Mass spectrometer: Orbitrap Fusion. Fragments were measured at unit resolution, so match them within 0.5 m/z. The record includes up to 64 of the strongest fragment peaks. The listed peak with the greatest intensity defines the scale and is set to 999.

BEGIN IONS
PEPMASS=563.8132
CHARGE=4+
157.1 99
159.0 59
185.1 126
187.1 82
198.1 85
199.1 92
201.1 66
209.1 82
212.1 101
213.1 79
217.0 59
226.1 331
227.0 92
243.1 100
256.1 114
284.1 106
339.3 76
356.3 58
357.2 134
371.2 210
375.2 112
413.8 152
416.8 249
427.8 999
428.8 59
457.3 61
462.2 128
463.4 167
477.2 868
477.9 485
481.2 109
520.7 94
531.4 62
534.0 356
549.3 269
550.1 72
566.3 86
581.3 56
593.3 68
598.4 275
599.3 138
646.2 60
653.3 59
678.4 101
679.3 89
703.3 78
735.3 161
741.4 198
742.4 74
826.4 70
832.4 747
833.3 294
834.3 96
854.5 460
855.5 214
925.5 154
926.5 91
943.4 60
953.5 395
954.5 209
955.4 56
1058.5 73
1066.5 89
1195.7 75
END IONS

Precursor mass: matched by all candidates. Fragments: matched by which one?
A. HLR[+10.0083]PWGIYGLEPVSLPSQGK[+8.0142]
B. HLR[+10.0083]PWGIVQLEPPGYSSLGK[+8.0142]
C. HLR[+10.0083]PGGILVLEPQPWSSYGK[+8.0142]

Which one? C, HLR[+10.0083]PGGILVLEPQPWSSYGK[+8.0142].

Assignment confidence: near certain, 99%
Annotation:
212.1  y2
375.2  y3
462.2  y4
549.3  y5
735.3  y6
832.4  y7
416.8  y7^2
209.1  b3^2
741.4  b7
371.2  b7^2
854.5  b8
427.8  b8^2
953.5  b9
477.2  b9^2
1066.5  b10
534.0  b10^2
1195.7  b11
598.4  b11^2
357.2  y3-H2O
531.4  y5-H2O
943.4  y8-NH3
826.4  a8
925.5  a9
159.0  imm W
550.1  y5 isotope
742.4  b7 isotope
833.3  y7 isotope
855.5  b8 isotope
954.5  b9 isotope